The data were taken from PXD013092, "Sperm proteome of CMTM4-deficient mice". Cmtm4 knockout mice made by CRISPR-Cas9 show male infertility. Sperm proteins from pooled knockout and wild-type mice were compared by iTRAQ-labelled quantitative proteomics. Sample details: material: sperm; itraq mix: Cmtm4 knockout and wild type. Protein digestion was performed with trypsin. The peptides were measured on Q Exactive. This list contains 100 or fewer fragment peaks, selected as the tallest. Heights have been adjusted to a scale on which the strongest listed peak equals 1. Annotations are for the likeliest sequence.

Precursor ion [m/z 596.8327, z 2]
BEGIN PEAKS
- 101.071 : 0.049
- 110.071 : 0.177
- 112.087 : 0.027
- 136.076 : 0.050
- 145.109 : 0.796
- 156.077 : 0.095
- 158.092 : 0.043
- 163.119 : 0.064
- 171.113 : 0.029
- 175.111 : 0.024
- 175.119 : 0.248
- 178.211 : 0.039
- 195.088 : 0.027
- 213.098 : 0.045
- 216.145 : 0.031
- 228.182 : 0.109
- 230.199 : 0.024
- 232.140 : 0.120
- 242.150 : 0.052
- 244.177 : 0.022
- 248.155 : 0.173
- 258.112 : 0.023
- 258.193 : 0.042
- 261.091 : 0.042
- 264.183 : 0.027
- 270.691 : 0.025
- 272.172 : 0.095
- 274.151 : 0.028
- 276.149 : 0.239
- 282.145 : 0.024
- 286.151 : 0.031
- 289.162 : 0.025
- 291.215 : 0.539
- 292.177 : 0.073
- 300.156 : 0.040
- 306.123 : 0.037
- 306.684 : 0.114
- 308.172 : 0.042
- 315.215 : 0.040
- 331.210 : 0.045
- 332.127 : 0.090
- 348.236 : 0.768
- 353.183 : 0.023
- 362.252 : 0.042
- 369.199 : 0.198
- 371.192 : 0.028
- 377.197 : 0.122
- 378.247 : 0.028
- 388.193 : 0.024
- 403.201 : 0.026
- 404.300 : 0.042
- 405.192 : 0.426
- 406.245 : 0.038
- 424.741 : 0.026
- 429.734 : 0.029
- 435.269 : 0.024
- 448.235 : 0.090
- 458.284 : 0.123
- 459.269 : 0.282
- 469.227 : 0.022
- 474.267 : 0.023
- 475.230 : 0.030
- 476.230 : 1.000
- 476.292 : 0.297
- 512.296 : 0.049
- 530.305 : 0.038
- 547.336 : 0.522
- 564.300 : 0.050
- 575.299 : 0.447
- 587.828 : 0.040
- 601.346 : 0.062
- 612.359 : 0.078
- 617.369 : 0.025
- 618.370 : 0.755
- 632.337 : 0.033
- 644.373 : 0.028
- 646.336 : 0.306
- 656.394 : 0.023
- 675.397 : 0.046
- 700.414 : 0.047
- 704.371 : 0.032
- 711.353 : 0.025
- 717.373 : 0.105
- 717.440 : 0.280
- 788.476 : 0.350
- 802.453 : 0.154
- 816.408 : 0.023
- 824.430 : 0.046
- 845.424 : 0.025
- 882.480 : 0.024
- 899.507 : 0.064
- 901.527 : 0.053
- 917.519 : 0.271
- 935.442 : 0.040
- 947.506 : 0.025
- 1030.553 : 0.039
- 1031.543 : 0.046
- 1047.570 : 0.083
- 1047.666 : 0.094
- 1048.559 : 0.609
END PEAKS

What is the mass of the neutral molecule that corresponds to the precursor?
Multiplying (m/z − 1.00728) by 2 gives a neutral mass of 1191.651 Da.

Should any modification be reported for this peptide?
Yes, an iTRAQ 4-plex tag on the N-terminus and an iTRAQ 4-plex tag on K9.

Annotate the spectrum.
ion	m/z
y1	291.215
y2	348.236
y3	476.292
y4	547.336
y5	618.370
y6	717.440
y7	788.476
y8	917.519
b1	276.149
b2	405.192
b3	476.230
b4	575.299
b5	646.336
b6	717.373
b7	845.424
y2-NH3	331.210
y3-H2O	458.284
y4-NH3	530.305
y5-NH3	601.346
y6-NH3	700.414
y8-H2O	899.507
a1	248.155
a2	377.197
a3	448.235
parent-H2O^2	587.828
internal AV	171.113
internal AVA	242.150
internal EAV-H2O	282.145
internal EAV	300.156
internal EAVA	371.192
immonium Q	101.071
tag ion	145.109

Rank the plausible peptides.
[iTRAQ4plex]-MEAVAAQGK[iTRAQ4plex]
Probability: 99%

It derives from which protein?
Phosphoglycerate mutase 2 (Pgam2, O70250), residues 243 to 251 (shared; other genes: 1).